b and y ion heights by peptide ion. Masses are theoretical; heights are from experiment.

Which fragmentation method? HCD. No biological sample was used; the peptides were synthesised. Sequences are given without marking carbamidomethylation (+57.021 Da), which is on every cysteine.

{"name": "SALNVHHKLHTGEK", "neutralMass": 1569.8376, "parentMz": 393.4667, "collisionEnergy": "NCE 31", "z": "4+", "mass": [147.113,159.076,276.155,286.145,317.179,333.177,342.687,362.865,386.203,395.888,406.735,433.902,434.225,471.597,475.264,495.276,543.794,571.283,593.328,619.841,648.352,650.349,684.367,706.891,812.462,949.521,1086.580], "ab": [0.30,0.71,0.04,0.13,0.02,0.34,0.04,0.11,0.03,0.08,0.12,0.32,0.65,0.65,0.68,0.13,0.79,0.39,0.36,0.05,0.06,1.00,0.34,0.11,0.37,0.43,0.08], "annotation": ["y1","b2","y2","y5²⁺","y8³⁺","y3","y6²⁺","y9³⁺","b4","y10³⁺","y7²⁺","y11³⁺","y4","y12³⁺","y8²⁺","y13³⁺","y9²⁺","y5","y10²⁺","b11²⁺","b12²⁺","y11²⁺","y6","y12²⁺","y7","y8","y9"]}

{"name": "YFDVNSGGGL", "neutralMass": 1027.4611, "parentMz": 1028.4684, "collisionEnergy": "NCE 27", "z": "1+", "mass": [132.102,189.123,246.145,303.166,311.139,390.198,426.166,504.241,525.234,603.310,639.277,718.337,726.309,783.331,840.352,865.405,897.374], "ab": [0.01,0.04,0.04,0.12,0.21,0.18,1.00,0.54,0.17,0.13,0.21,0.07,0.18,0.08,0.07,0.02,0.06], "annotation": ["y1","y2","y3","y4","b2","y5","b3","y6","b4","y7","b5","y8","b6","b7","b8","y9","b9"]}

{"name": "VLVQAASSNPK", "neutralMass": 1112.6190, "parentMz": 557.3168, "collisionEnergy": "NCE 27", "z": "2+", "mass": [213.160,244.166,312.228,358.208,401.706,440.287,445.241,451.241,507.783,511.324,532.273,582.361,603.310,674.347,802.405,901.474,1014.558], "ab": [1.00,0.10,0.18,0.04,0.12,0.05,0.06,0.33,0.03,0.05,0.15,0.02,0.32,0.57,0.45,0.35,0.03], "annotation": ["b2","y2","b3","y3","y8²⁺","b4","y4","y9²⁺","y10²⁺","b5","y5","b6","y6","y7","y8","y9","y10"]}

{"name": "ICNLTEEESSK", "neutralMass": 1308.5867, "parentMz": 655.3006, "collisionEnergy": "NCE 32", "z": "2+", "mass": [147.113,234.145,274.122,321.177,388.165,450.219,501.249,579.262,598.759,708.305,809.352,922.436,1036.479,1196.510], "ab": [0.10,0.09,0.63,0.25,0.42,0.20,0.08,0.23,0.12,0.33,0.87,0.38,1.00,0.31], "annotation": ["y1","y2","b2","y3","b3","y4","b4","y5","y10²⁺","y6","y7","y8","y9","y10"]}

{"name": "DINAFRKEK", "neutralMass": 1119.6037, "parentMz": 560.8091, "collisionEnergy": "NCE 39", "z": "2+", "mass": [147.113,229.118,276.155,343.161,389.732,404.250,414.198,446.754,487.756,503.296,560.352,707.420,717.368,778.457,845.463,892.500,974.505], "ab": [0.25,0.43,0.07,0.23,0.09,0.07,0.07,0.29,0.04,0.15,0.10,0.33,0.05,0.45,0.10,1.00,0.06], "annotation": ["y1","b2","y2","b3","y6²⁺","y3","b4","y7²⁺","b8²⁺","y8²⁺","y4","y5","b6","y6","b7","y7","b8"]}

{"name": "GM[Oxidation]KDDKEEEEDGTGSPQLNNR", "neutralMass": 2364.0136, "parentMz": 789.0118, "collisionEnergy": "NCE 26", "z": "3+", "mass": [175.119,205.064,289.162,333.159,371.204,403.205,414.720,448.186,475.200,493.754,516.289,522.265,539.721,563.213,604.243,644.347,661.756,690.267,740.791,741.400,769.302,812.818,820.351,828.432,885.454,901.911,925.373,949.393,959.425,981.915,986.501,1016.938,1038.937,1043.523,1078.436,1080.986,1095.958,1158.550,1207.478,1287.592,1322.505,1379.527,1480.574,1537.596,1624.628], "ab": [0.03,0.07,0.06,0.02,0.54,0.14,0.08,0.04,0.02,0.03,0.13,0.03,0.06,0.05,0.11,0.06,0.28,0.08,0.24,1.00,0.15,0.44,0.03,0.22,0.55,0.02,0.05,0.03,0.04,0.03,0.09,0.06,0.03,0.19,0.04,0.08,0.01,0.10,0.04,0.03,0.04,0.03,0.02,0.01,0.05], "annotation": ["y1","b2","y2","b3","y6²⁺","y3","y7²⁺","b4","b8²⁺","y9²⁺","y4","y10²⁺","b9²⁺","b5","b10²⁺","y5","b11²⁺","b12²⁺","b13²⁺","y6","b14²⁺","b15²⁺","b7","y7","y8","y16²⁺","b17²⁺","b8","y17²⁺","b18²⁺","y9","y18²⁺","b19²⁺","y10","b9","y19²⁺","b20²⁺","y11","b10","y12","b11","b12","b13","b14","b15"]}

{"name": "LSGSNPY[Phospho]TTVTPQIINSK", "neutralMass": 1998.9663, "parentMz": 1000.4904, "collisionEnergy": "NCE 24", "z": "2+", "mass": [147.113,201.123,234.145,345.177,348.188,459.220,461.272,574.356,771.384,799.302,799.467,828.406,871.922,900.515,943.948,1001.398,1100.466,1201.514,1201.679,1444.708,1539.709,1541.761,1652.793], "ab": [0.01,0.01,0.02,0.01,0.15,0.28,0.14,0.02,1.00,0.05,0.62,0.18,0.02,0.58,0.02,0.04,0.13,0.10,0.06,0.02,0.02,0.45,0.03], "annotation": ["y1","b2","y2","b4","y3","b5","y4","y5","y13²⁺","b7","y7","y14²⁺","y15²⁺","y8","y17²⁺","b9","b10","b11","y11","y12","b14","y13","b15"]}

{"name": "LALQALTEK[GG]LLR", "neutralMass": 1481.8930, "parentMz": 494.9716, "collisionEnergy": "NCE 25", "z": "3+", "mass": [175.119,185.128,288.203,298.213,322.216,386.737,401.287,426.271,437.261,493.803,497.308,529.322,541.814,593.351,598.356,610.392,643.425,649.893,685.412,711.440,772.468,873.515,986.599,1057.636,1082.620,1185.695,1195.704], "ab": [0.14,0.45,0.10,0.05,0.05,0.05,0.11,0.07,0.19,0.05,0.13,0.14,0.01,0.24,0.02,0.05,0.12,1.00,0.53,0.01,0.12,0.28,0.10,0.22,0.01,0.01,0.03], "annotation": ["y1","b2","y2","b3","y4²⁺","y5²⁺","y3","b4","y6²⁺","y7²⁺","b5","y8²⁺","b9²⁺","y9²⁺","b10²⁺","b6","y4","y10²⁺","y11²⁺","b7","y5","y6","y7","y8","b9","y9","b10"]}

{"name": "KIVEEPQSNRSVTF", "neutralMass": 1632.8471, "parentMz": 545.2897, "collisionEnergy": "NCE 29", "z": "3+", "mass": [166.086,242.186,267.134,341.255,405.709,412.729,456.245,470.297,518.265,591.317,599.340,609.336,634.833,684.367,696.393,723.378,734.891,810.410,824.451,938.469,1035.522], "ab": [1.00,0.06,0.61,0.08,0.01,0.03,0.01,0.08,0.15,0.07,0.41,0.03,0.20,0.80,0.05,0.09,0.79,0.36,0.03,0.03,0.01], "annotation": ["y1","b2","y2","b3","y7²⁺","b7²⁺","b8²⁺","b4","y9²⁺","b10²⁺","b5","y5","b11²⁺","b12²⁺","b6","y6","b13²⁺","y7","b7","y8","y9"]}

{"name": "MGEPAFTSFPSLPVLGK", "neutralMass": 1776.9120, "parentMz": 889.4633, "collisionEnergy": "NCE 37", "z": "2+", "mass": [147.113,189.069,204.134,317.218,318.112,405.758,415.165,416.287,513.340,626.424,713.456,810.508,957.577,1044.609,1145.656,1292.725,1363.762], "ab": [0.07,0.20,0.25,0.42,0.11,0.02,0.02,0.04,1.00,0.09,0.04,0.44,0.08,0.08,0.07,0.04,0.02], "annotation": ["y1","b2","y2","y3","b3","y8²⁺","b4","y4","y5","y6","y7","y8","y9","y10","y11","y12","y13"]}

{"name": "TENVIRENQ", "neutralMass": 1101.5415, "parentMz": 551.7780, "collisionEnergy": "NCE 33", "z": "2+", "mass": [147.076,231.098,261.119,345.140,444.209,501.254,546.263,659.347,713.394,758.416,842.437,872.458,956.480,1001.501], "ab": [0.09,0.48,0.02,0.23,0.08,0.01,0.27,0.63,0.05,0.26,0.04,1.00,0.09,0.04], "annotation": ["y1","b2","y2","b3","b4","y8²⁺","y4","y5","b6","y6","b7","y7","b8","y8"]}